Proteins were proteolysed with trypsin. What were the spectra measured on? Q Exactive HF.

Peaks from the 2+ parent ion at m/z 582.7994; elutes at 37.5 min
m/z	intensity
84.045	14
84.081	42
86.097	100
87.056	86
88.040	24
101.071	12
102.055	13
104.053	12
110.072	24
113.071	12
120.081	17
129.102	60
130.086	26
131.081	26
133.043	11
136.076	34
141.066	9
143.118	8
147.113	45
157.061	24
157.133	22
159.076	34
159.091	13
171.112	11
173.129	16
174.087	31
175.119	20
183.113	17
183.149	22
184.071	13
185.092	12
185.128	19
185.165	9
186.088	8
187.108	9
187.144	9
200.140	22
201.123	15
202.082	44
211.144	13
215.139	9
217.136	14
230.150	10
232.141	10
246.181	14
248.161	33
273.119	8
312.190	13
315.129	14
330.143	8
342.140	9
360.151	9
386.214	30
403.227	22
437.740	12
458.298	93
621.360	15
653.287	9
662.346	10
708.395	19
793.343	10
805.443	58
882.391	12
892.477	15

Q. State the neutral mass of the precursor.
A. Taking the proton mass 1.00728 off the m/z and then multiplying by 2 gives 1163.584 Da.

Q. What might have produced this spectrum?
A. ASNSPSYPLTK
Posterior probability: 0.99
Other candidates: none close

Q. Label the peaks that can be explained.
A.
- imm L/I, 86.10
- y4, 458.30
- imm N, 87.06
- y1-H2O, 129.10
- y7, 805.44
- y1, 147.11
- SN internal, 202.08
- imm K-NH3, 84.08
- b2, 159.08
- imm Y, 136.08
- y2, 248.16
- SN-CO internal, 174.09
- y1-NH3, 130.09
- a2, 131.08
- PL-CO internal, 183.15
- y7²⁺, 403.23
- y6, 708.40
- y8, 892.48
- y5, 621.36
- PL internal, 211.14
- PLT internal, 312.19
- SN-H2O internal, 184.07
- SP internal, 185.09
- y8-H2O²⁺, 437.74
- y2-H2O, 230.15
- LT internal, 215.14
- LT-CO internal, 187.14
- b4-H2O, 342.14
- b2-H2O, 141.07
- b4, 360.15
- b3, 273.12